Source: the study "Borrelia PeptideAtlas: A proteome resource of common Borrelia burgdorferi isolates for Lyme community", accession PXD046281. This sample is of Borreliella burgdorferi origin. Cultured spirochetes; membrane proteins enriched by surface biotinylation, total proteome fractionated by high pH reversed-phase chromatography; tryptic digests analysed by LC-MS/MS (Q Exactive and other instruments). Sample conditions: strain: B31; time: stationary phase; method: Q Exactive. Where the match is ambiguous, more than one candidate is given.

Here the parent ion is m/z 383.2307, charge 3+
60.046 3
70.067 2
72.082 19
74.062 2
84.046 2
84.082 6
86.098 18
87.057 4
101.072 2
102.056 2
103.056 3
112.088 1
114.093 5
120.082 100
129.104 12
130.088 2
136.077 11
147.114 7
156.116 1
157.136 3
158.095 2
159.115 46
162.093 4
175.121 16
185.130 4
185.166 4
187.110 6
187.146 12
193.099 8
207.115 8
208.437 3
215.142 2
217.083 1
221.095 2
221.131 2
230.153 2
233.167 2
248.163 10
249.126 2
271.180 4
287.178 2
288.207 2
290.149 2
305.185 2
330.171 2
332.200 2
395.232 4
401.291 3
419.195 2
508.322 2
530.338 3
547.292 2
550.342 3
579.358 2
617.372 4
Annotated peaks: 147.11 is y1+, 74.06 is y1++, 248.16 is y2+, 395.23 is y3+, 508.32 is y4+, 579.36 is y5+, 129.10 is y1-H2O+, 130.09 is y1-NH3+, 230.15 is y2-H2O+, 157.14 is internal-AL-CO, 159.12 is internal-SV-CO, 185.13 is internal-AL, 187.11 is internal-SV, 221.13 is internal-FT-CO, 249.13 is internal-FT, 332.20 is internal-ALF, 60.05 is immonium S, 72.08 is immonium V, 84.08 is immonium K-NH3, 86.10 is immonium L/I, 112.09 is immonium R-NH3, 120.08 is immonium F
Interpretation: [Acetyl]-AIRSVALFTK (confidence 0.99)
PTMs: acetylation on the N-terminus | Precursor error: -5.1 ppm | Stretches of unproven order: A1-V5